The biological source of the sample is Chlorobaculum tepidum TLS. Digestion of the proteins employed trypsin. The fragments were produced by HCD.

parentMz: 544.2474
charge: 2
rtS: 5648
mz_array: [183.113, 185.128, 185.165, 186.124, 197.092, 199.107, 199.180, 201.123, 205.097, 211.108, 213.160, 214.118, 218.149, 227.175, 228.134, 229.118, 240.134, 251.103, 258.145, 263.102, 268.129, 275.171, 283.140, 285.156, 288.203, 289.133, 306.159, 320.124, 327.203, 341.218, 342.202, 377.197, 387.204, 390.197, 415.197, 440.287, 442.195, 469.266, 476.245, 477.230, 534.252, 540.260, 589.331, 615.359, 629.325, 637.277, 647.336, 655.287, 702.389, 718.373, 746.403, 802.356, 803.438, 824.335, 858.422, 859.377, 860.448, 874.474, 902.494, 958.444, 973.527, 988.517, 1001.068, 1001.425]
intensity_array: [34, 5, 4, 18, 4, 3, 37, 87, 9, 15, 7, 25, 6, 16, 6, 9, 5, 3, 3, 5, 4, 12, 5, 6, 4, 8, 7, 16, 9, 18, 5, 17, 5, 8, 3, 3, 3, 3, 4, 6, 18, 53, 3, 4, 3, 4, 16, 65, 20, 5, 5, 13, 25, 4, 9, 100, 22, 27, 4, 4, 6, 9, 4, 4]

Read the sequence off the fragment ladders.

Precursor m/z 544.2474 at 2+ works out to 1086.480 Da neutral mass.

From a start of water plus a proton (19.018), the y ions read from the C-terminal end:
y2 306.159: +287.141 = a gap consistent with M + R, or T + W
y3 377.197: +71.038 = A
y4 540.260: +163.063 = Y
y5 655.287: +115.027 = D
y6 802.356: +147.069 = F
y7 859.377: +57.021 = G
y8 958.444: +99.067 = V
The gap from the last y ion to the whole peptide (MH+) is 129.04, which corresponds to E

Sequence with mass gaps: EVGFDYA[287.141].

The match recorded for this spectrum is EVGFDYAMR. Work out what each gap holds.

MR accounts for the 287.141 gap (calc. 287.142).
Calculated mass 1086.480 Da; observed 1086.480 Da.

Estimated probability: 0.99
Interpreted peaks: a2 at 201.123, int(GF) at 205.097, b2-H2O at 211.108, b2 at 229.118, a3 at 258.145, int(FD) at 263.102, b3-H2O at 268.129, y2-NH3 at 289.133, y2 at 306.159, int(GFD) at 320.124, y3 at 377.197, b4-H2O at 415.197, y4 at 540.260, y5-H2O at 637.277, y5 at 655.287, y6 at 802.356, y7 at 859.377, y8 at 958.444
Probable co-eluting peptide: IAALEIEATR, charge 2, m/z 543.81; its peaks: b2 at 185.128, y4 at 476.245, y5 at 589.331, y6 at 718.373, y8 at 902.494, y9 at 973.527